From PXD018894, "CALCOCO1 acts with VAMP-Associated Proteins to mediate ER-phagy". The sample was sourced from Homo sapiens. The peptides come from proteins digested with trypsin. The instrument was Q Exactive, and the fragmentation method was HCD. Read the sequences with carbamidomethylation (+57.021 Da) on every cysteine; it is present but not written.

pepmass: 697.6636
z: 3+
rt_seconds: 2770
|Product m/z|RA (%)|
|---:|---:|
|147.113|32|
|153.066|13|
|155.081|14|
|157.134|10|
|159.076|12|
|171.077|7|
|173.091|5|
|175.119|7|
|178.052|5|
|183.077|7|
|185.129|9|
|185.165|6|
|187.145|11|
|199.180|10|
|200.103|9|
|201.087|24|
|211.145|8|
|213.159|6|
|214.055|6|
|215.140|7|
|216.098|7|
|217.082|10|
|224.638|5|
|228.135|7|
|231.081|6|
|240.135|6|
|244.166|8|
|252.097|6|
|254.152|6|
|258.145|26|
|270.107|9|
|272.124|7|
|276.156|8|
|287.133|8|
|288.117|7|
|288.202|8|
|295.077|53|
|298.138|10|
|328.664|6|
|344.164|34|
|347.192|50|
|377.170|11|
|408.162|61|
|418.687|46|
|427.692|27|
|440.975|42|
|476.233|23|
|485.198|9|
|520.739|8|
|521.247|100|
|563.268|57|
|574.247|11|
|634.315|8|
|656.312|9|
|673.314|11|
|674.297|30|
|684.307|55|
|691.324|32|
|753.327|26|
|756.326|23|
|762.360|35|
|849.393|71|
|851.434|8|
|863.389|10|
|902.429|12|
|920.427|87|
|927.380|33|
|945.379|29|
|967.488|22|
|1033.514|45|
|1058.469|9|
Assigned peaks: y1 at 147.113, int(LA-CO) at 157.134, int(AS) at 159.076, int(EA-CO) at 173.091, int(EA-H2O) at 183.077, int(LA) at 185.129, int(TL-CO) at 187.145, int(AQ) at 200.103, int(EA) at 201.087, int(TL) at 215.140, int(QS) at 216.098, int(SE) at 217.082, b2-CH4SO at 231.081, y2-H2O at 258.145, int(SEA-H2O) at 270.107, y2 at 276.156, int(SAQ) at 287.133, int(SEA) at 288.117, b2 at 295.077, b3-CH4SO at 344.164, y3 at 347.192, b3 at 408.162, y4 at 476.233, b4 at 521.247, y5 at 563.268, a5 at 656.312, y6-H2O at 673.314, y6-NH3 at 674.297, b5 at 684.307, y6 at 691.324, y7 at 762.360, y8 at 849.393, y9 at 920.427, b7-H2O at 927.380, b7 at 945.379, y10 at 1033.514, b8 at 1058.469
Sequences that fit: {"M(ox)M(ox)ILYCTLLASAQSEAEK": "high"}
Modified residues: oxidation on M1 and oxidation on M2 | Calculated monoisotopic mass: 2089.9734 Da | Explained intensity: 71% | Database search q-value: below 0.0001 | Measured neutral mass: 2089.969 Da | Residues the ladder does not order: C6-T7